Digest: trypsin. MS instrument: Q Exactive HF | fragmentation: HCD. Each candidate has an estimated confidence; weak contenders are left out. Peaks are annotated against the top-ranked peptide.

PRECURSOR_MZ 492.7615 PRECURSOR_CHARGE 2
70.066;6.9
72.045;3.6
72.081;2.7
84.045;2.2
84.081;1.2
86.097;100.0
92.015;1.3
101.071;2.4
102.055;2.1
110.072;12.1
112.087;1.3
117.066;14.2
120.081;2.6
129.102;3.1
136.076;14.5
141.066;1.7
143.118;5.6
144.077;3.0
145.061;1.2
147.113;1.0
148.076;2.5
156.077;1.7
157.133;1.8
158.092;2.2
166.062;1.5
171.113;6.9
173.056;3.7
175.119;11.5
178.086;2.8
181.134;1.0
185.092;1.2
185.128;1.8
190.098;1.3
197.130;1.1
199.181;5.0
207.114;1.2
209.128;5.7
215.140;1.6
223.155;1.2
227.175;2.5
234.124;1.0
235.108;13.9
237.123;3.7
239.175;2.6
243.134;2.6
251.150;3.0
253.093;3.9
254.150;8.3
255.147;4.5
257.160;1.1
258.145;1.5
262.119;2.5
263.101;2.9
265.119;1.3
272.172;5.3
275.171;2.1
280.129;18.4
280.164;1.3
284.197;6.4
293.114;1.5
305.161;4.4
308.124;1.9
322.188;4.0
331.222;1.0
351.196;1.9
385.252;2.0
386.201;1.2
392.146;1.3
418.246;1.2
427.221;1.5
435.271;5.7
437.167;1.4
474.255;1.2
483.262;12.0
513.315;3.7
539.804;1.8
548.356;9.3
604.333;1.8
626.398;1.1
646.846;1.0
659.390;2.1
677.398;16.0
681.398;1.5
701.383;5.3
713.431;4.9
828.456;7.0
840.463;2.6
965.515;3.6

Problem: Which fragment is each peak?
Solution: {"y1": 175.119, "y2": 322.188, "y3": 435.271, "y4": 548.356, "y5": 677.398, "y6": 840.463, "b1": 145.061, "b2": 308.124, "b3": 437.167, "y1-NH3": 158.092, "y2-NH3": 305.161, "y3-NH3": 418.246, "y5-H2O": 659.390, "a1": 117.066, "a2": 280.129, "internal-II-CO": 199.181, "internal-EI-CO": 215.140, "internal-II": 227.175, "internal-EI": 243.134, "internal-YE-CO": 265.119, "internal-YE": 293.114, "imm. E-H2O": 84.045, "imm. L/I": 86.097, "imm. E": 102.055, "imm. R-NH3": 112.087, "imm. F": 120.081, "imm. Y": 136.076}

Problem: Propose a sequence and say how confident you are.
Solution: [Carbamidomethyl]-SYEIIFR
Chance of being right: 0.85

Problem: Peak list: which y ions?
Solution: y1, y2, y3, y4, y5 and y6.

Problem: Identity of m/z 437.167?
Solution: m/z 437.167 = b3; the first 3 residues (SYE), charge 1+.

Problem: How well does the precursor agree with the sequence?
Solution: The calculated value is m/z 492.7611, and the resulting error is +0.8 ppm.

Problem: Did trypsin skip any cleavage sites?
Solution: The peptide contains none.